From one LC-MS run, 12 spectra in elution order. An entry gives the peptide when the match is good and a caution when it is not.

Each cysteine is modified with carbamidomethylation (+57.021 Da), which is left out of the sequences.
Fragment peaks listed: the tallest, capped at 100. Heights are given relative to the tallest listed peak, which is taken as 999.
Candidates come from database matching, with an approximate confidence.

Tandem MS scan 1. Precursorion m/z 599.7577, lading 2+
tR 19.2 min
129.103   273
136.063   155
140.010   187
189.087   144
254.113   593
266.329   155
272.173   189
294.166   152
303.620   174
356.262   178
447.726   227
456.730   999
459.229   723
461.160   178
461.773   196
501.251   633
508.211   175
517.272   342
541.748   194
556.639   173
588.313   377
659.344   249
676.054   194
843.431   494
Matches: {"STS(+79.97)PSAAGGQQK": 0.90}
Share of listed intensity explained: 39%
Source protein: Zinc finger protein 800 (ZNF800, Q2TB10)
Residues: 460-471
Protein's organism: Homo sapiens
Observed mass: 1197.501 Da
Order taken from the database: S1-T2, P4-S5, G8-K12
Annotated peaks:
y5: 517.27
y6: 588.31
y7: 659.34
y9: 843.43
b2: 189.09
y1-H2O: 129.10
y10-H3PO4 2+: 456.73

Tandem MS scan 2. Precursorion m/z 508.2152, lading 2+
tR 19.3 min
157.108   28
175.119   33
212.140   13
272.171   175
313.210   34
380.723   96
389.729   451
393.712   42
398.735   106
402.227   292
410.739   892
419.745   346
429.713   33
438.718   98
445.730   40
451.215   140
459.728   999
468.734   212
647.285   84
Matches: {"RRS(+79.97)PS(+79.97)PR": 0.90}
Share of listed intensity explained: 7%
Observed mass: 1014.416 Da
Order taken from the database: S3-S5
Annotated peaks:
y1: 175.12
y2: 272.17
b2: 313.21
y1-H2O: 157.11

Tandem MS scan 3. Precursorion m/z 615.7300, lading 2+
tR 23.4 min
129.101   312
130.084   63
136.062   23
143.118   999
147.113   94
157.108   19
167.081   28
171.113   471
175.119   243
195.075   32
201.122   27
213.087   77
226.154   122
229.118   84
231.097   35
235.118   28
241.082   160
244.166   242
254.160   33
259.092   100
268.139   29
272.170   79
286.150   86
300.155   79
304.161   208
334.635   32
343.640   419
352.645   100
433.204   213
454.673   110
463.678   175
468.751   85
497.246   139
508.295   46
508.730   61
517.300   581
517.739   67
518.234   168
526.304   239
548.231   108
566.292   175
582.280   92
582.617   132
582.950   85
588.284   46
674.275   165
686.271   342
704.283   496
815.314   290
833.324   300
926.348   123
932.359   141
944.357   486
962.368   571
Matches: {"AVEES(+79.97)SDEER": 0.70, "AVEESS(+79.97)DEER": 0.25}
Source protein: HIRA-interacting protein 3 (HIRIP3, Q9BW71)
Residues: 138-147
Protein's organism: Homo sapiens
Observed mass: 1229.445 Da
Annotated peaks (first sequence):
y1: 175.12
y2: 304.16
y3: 433.20
y4: 548.23
b2: 171.11
b3: 300.16
y1-H2O: 157.11
y2-H2O: 286.15
y6-H3PO4: 704.28
y6-H3PO4 2+: 352.65
y7-H3PO4: 833.32
y8-H3PO4: 962.37
a2: 143.12
VE-CO internal: 201.12
VE internal: 229.12
EE-CO internal: 231.10
EE-H2O internal: 241.08
EE internal: 259.09

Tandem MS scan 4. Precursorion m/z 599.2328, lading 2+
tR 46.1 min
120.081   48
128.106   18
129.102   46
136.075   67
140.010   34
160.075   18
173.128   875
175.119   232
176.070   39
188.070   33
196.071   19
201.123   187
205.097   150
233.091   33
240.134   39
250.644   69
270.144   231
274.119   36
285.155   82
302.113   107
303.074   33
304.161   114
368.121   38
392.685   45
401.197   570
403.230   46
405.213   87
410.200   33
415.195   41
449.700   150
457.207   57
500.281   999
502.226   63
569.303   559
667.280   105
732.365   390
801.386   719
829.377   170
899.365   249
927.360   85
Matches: {"SLS(+79.97)YS(+79.97)PVER": 0.98}
Share of listed intensity explained: 61%
Source protein: Serine/arginine repetitive matrix protein 2 (SRRM2, Q9UQ35)
Residues: 2690-2698
Protein's organism: Homo sapiens
Observed mass: 1196.451 Da
Order taken from the database: S1-L2
Annotated peaks:
y1: 175.12
y2: 304.16
y3: 403.23
y4: 500.28
y4 2+: 250.64
y5: 667.28
b2: 201.12
b3: 368.12
y5-H3PO4: 569.30
y5-H3PO4 2+: 285.16
y6-H3PO4: 732.37
y7-H3PO4: 899.37
b3-H3PO4: 270.14
a2: 173.13
immonium Y: 136.08

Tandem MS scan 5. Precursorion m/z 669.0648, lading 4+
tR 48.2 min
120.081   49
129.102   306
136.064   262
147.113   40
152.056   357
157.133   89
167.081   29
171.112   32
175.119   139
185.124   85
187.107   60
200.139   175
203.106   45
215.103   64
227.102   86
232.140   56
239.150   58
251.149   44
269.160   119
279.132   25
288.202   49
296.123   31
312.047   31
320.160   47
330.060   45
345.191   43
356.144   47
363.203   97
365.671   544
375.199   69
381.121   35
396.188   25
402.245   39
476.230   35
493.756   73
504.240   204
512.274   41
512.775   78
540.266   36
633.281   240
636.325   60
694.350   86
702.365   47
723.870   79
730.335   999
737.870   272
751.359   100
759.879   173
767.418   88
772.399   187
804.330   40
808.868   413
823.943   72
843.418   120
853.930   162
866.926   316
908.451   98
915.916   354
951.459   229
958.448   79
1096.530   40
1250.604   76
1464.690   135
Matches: {"KAS(+79.97)PEAASTPRDPIDVDLPEEAER": 0.85, "KASPEAAS(+79.97)TPRDPIDVDLPEEAER": 0.10}
Share of listed intensity explained: 56%
Source protein: Protein PML (PML, P29590)
Residues: 401-424
Protein's organism: Homo sapiens
Observed mass: 2672.230 Da
Order taken from the database: K1-A2, S3-I14, A22-E23
Annotated peaks (first sequence):
y1: 175.12
y3: 375.20
y4: 504.24
y5: 633.28
y6: 730.34
y6 2+: 365.67
y7: 843.42
y8: 958.45
b2: 200.14
b14 2+: 751.36
b15 2+: 808.87
b17 2+: 915.92
y20-H2O 2+: 1096.53
b3-H3PO4: 269.16
b8-H2O: 804.33
b14-H3PO4 2+: 702.37
b15-H3PO4 2+: 759.88
b17-H3PO4 2+: 866.93
DV-CO internal: 187.11
DV internal: 215.10
PE internal: 227.10
PEE internal: 356.14
PIDVD internal: 540.27
PRDPID internal: 694.35

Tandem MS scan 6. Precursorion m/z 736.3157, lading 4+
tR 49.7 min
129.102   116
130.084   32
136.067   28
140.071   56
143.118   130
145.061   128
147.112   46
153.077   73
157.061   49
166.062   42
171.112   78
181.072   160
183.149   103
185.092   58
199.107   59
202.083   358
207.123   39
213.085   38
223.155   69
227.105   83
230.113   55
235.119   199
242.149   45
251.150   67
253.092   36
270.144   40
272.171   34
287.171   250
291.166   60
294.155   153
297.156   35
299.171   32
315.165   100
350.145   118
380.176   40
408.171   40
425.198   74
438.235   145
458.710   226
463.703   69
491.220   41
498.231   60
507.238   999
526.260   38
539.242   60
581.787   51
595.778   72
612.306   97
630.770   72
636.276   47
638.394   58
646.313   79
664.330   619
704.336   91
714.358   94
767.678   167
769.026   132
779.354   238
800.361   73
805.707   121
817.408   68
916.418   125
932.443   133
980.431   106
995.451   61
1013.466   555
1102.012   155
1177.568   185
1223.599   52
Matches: {"SGGLQT(+79.97)PECLSREGS(+79.97)PIPHDPEFGSK": 0.65, "SGGLQT(+79.97)PECLS(+79.97)REGSPIPHDPEFGSK": 0.10, "SGGLQTPECLS(+79.97)REGS(+79.97)PIPHDPEFGSK": 0.10}
Source protein: Forkhead box protein K1 (FOXK1, P85037)
Residues: 431-456
Protein's organism: Homo sapiens
Observed mass: 2941.234 Da
Annotated peaks (first sequence):
y1: 147.11
y3: 291.17
y4: 438.24
y6: 664.33
y7: 779.35
y8: 916.42
y8 2+: 458.71
y9: 1013.47
y9 2+: 507.24
y11: 1223.60
y11 2+: 612.31
b2: 145.06
b3: 202.08
b4: 315.17
y1-H2O: 129.10
y1-NH3: 130.08
y6-H2O: 646.31
y9-H2O: 995.45
y9-H2O 2+: 498.23
b4-H2O: 297.16
b6-H3PO4: 526.26
a4: 287.17
GL-CO internal: 143.12
GL internal: 171.11
DP-CO internal: 185.09
PE-CO internal: 199.11
PH-CO internal: 207.12
DP internal: 213.09
PE internal: 227.11
PH internal: 235.12
LQ internal: 242.15
HD internal: 253.09
GLQ internal: 299.17
PHD internal: 350.15

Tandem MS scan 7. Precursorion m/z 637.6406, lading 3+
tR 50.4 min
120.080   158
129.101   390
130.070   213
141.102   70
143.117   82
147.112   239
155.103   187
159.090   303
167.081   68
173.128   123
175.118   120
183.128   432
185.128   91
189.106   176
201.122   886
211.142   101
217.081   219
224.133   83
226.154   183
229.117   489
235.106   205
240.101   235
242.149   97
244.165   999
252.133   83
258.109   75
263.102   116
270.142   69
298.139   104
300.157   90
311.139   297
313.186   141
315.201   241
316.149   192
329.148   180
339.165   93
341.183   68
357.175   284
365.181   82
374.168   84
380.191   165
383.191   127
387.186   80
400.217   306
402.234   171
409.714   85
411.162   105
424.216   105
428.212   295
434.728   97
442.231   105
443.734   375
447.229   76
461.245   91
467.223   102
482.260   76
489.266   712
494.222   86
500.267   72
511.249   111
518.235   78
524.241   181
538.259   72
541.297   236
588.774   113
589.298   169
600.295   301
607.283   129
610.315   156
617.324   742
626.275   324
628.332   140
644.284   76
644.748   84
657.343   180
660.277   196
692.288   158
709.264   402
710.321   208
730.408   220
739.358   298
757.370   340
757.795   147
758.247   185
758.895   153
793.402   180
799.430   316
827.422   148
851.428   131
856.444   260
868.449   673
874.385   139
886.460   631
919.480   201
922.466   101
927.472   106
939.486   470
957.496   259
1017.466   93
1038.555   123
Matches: {"VEQALSEVASS(+79.97)LQSSAPK": 0.95}
Share of listed intensity explained: 53%
Source protein: Tetratricopeptide repeat protein 7B (TTC7B, Q86TV6)
Residues: 668-685
Protein's organism: Homo sapiens
Observed mass: 1909.900 Da
Order taken from the database: V1-E2, S10-S11
Annotated peaks:
y1: 147.11
y2: 244.17
y3: 315.20
y4: 402.23
y5: 489.27
y6: 617.32
y7: 730.41
b2: 229.12
b3: 357.18
b4: 428.21
b5: 541.30
b6: 628.33
b7: 757.37
b8: 856.44
b9: 927.47
y1-H2O: 129.10
y2-H2O: 226.15
y6-NH3: 600.30
y6-H2O 2+: 300.16
y8-H3PO4: 799.43
y8-H3PO4 2+: 400.22
y9-H3PO4: 886.46
y9-H3PO4 2+: 443.73
y10-H3PO4: 957.50
b3-H2O: 339.17
b6-H2O: 610.32
b7-H2O: 739.36
a2: 201.12
AL internal: 185.13
SE internal: 217.08
LQ internal: 242.15
EQ internal: 258.11
SEV-H2O internal: 298.14
QAL internal: 313.19
SEV internal: 316.15
EQA internal: 329.15
QSSA internal: 374.17
SEVA internal: 387.19
EQAL internal: 442.23

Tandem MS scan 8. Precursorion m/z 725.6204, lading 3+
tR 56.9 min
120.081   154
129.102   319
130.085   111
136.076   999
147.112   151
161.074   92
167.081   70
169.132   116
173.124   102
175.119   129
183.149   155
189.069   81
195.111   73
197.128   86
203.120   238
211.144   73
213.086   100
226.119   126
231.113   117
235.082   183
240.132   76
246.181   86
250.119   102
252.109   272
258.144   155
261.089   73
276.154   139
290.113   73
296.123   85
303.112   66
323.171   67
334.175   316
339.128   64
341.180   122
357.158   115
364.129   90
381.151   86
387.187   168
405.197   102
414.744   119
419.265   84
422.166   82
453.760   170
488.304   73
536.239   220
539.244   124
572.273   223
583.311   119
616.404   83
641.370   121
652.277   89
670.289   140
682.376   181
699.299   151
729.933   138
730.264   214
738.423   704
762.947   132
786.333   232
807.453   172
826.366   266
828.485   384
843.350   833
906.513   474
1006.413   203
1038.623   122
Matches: {"MVGS(+79.97)PDTVGMNYGSYMEEK": 0.80, "MVGSPDT(+79.97)VGMNYGSYMEEK": 0.15}
Source protein: Transcriptional regulator ERG (ERG, P11308)
Residues: 93-111
Protein's organism: Homo sapiens
Observed mass: 2173.839 Da
Annotated peaks (first sequence):
y1: 147.11
y2: 276.15
y3: 405.20
y4: 536.24
y5: 699.30
y6: 786.33
y7: 843.35
y8: 1006.41
b2: 231.11
y1-H2O: 129.10
y1-NH3: 130.09
y2-H2O: 258.14
y3-H2O: 387.19
b4-H3PO4: 357.16
b7-H3PO4: 670.29
b9-H3PO4: 826.37
a2: 203.12
GMN internal: 303.11
NYGS internal: 422.17
immonium Y: 136.08

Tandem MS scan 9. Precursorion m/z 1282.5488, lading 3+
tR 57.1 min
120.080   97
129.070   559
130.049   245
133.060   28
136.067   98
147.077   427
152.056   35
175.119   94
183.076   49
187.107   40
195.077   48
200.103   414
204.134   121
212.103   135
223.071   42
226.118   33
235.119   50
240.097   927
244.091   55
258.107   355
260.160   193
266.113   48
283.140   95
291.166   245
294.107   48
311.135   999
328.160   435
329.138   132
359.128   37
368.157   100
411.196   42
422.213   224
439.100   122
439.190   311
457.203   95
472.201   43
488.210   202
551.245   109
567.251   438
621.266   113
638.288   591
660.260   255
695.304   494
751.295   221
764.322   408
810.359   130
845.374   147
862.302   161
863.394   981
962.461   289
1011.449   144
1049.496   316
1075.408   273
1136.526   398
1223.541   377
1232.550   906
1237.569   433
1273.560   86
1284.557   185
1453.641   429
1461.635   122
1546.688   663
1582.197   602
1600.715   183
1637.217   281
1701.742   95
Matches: {"EQAQQAGLDDEVPHGQESDLFSETSSVVS(+79.97)GSEMSGK": 0.70, "EQAQQAGLDDEVPHGQESDLFSETSSVVSGS(+79.97)EMSGK": 0.25}
Source protein: Elongator complex protein 1 (ELP1, O95163)
Residues: 1146-1181
Protein's organism: Homo sapiens
Observed mass: 3844.625 Da
Annotated peaks (first sequence):
y2: 204.13
y3: 291.17
y4: 422.21
y5: 551.25
y6: 638.29
y7: 695.30
y8: 862.30
b2: 258.11
b4: 457.20
b12: 1284.56
y2-NH3: 187.11
y6-NH3: 621.27
y8-H3PO4: 764.32
y9-H3PO4: 863.39
y10-H3PO4: 962.46
y11-H3PO4: 1049.50
y12-H3PO4: 1136.53
y13-H3PO4: 1237.57
y15-H3PO4: 1453.64
y16-H3PO4: 1600.72
y24-H3PO4 2+: 1232.55
y28-H3PO4 2+: 1461.64
y30-H3PO4 2+: 1546.69
y31-H3PO4 2+: 1582.20
b2-H2O: 240.10
b3-H2O: 311.14
b4-H2O: 439.19
b5-H2O: 567.25
QA internal: 200.10
PH internal: 235.12
QAQ internal: 328.16
immonium F: 120.08

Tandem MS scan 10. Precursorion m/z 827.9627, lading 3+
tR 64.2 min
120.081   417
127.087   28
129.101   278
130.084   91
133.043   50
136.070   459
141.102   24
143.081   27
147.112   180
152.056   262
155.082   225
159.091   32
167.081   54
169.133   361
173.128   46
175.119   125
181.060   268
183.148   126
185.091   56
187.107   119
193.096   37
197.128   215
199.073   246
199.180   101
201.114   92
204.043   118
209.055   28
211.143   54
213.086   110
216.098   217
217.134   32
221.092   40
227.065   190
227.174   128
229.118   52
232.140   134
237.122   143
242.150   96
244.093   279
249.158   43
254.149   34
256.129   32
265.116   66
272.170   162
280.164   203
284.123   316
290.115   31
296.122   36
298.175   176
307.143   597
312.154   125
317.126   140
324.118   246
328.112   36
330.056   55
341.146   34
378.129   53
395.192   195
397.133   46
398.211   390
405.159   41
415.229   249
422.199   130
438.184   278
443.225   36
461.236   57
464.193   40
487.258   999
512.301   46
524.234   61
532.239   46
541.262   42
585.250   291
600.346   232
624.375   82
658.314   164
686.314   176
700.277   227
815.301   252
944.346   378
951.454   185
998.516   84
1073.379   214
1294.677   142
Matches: {"QDPVTYIS(+79.97)ET(+79.97)DEEDDFMCK": 0.90, "QDPVTY(+79.97)IS(+79.97)ETDEEDDFMCK": 0.05}
Share of listed intensity explained: 41%
Source protein: Replication factor C subunit 1 (RFC1, P35251)
Residues: 101-119
Protein's organism: Homo sapiens
Observed mass: 2480.866 Da
Order taken from the database: Q1-D2, V4-T5, Y6-D11
Annotated peaks (first sequence):
y1: 147.11
y2: 307.14
y3: 438.18
y4: 585.25
y5: 700.28
y6: 815.30
y7: 944.35
y8: 1073.38
b2: 244.09
b3: 341.15
b5: 541.26
y1-H2O: 129.10
y1-NH3: 130.08
y2-NH3: 290.12
b2-NH3: 227.07
b3-NH3: 324.12
b4-H2O: 422.20
b5-NH3: 524.23
b6-H2O: 686.31
a2: 216.10
PVT-H2O internal: 280.16
PVT internal: 298.18
DPV internal: 312.15
DDF internal: 378.13
PVTY internal: 461.24
immonium F: 120.08
immonium C(cam): 133.04

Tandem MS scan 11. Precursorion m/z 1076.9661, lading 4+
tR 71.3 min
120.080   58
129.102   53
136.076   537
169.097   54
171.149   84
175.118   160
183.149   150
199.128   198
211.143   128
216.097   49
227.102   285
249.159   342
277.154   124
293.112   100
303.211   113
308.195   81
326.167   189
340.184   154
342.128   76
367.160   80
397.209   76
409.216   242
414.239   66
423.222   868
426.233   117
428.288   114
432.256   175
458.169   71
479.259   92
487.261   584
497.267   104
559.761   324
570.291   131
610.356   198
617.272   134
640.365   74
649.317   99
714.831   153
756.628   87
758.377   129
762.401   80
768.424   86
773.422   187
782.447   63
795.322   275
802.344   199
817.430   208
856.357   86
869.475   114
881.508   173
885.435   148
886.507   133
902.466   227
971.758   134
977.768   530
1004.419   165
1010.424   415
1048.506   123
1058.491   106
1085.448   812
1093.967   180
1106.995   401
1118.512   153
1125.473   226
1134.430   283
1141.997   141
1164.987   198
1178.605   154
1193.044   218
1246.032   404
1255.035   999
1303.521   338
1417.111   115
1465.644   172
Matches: {"YLPLNTALYEPPLDPELPALDS(+79.97)DGDS(+79.97)DDGEDGRGDEKR": 0.90}
Share of listed intensity explained: 38%
Source protein: PHD finger protein 10 (PHF10, Q8WUB8)
Residues: 276-313
Protein's organism: Homo sapiens
Observed mass: 4303.835 Da
Order taken from the database: Y1-L2, P3-A7, Y9-E10, P11-D27, G29-D31, G32-D35
Annotated peaks:
y1: 175.12
y2: 303.21
y3: 432.26
y7: 817.43
y7 2+: 409.22
y10: 1118.51
y10 2+: 559.76
y11 2+: 617.27
b2: 277.15
b7: 773.42
b8: 886.51
b10: 1178.61
y3-H2O: 414.24
y15-H3PO4 2+: 795.32
y21-H3PO4 2+: 1134.43
b8-NH3: 869.48
a2: 249.16
PPL internal: 308.20
PLD internal: 326.17
PEL internal: 340.18
DPE internal: 342.13
PALD internal: 397.21
PPLD internal: 423.22
PLNT internal: 426.23
PLNTA internal: 497.27
PLNTAL internal: 610.36
PPLDPE internal: 649.32
immonium Y: 136.08

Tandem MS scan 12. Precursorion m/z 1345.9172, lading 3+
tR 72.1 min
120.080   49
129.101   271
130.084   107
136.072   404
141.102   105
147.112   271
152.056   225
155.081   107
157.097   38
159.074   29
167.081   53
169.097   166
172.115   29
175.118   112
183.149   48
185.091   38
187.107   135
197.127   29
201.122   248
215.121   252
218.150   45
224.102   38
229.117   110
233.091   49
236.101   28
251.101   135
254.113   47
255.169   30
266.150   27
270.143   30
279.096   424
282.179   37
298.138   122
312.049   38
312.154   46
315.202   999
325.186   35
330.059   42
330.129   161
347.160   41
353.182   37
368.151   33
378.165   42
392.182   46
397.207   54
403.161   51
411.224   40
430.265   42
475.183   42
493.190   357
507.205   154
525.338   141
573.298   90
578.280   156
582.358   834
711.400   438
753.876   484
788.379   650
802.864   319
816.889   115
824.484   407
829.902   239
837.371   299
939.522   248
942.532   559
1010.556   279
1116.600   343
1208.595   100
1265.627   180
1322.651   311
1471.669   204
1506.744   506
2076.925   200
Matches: {"YDVDLSLTTQDTEHDMVISTS(+79.97)PSGGS(+79.97)EADIEGPLPAK": 0.75, "YDVDLS(+79.97)LTTQDTEHDMVISTSPSGGS(+79.97)EADIEGPLPAK": 0.10, "YDVDLSLTTQDTEHDMVIS(+79.97)TSPSGGS(+79.97)EADIEGPLPAK": 0.05}
Source protein: Protein SON (SON, P18583)
Residues: 1626-1662
Protein's organism: Homo sapiens
Observed mass: 4034.730 Da
Annotated peaks (first sequence):
y1: 147.11
y2: 218.15
y3: 315.20
y5: 525.34
y6: 582.36
y7: 711.40
y8: 824.48
y9: 939.52
y10: 1010.56
y16 2+: 802.86
b2: 279.10
b3: 378.17
b4: 493.19
b18: 2076.93
y1-H2O: 129.10
y1-NH3: 130.08
y2-NH3: 201.12
y13-H3PO4: 1265.63
y14-H3PO4: 1322.65
y16-H3PO4: 1506.74
y16-H3PO4 2+: 753.88
y17-H3PO4 2+: 837.37
b4-H2O: 475.18
b7-H2O: 788.38
a2: 251.10
PA-CO internal: 141.10
GP internal: 155.08
PS-CO internal: 157.10
PS-H2O internal: 167.08
PA internal: 169.10
PS internal: 185.09
DL internal: 229.12
LPA internal: 282.18
DVD internal: 330.13
IEGP internal: 397.21

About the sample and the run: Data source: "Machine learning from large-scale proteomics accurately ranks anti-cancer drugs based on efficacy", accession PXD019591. organism=Homo sapiens. Recorded for this sample: material: cancer cell line. The sample was digested using trypsin. Data acquired on Q Exactive Plus.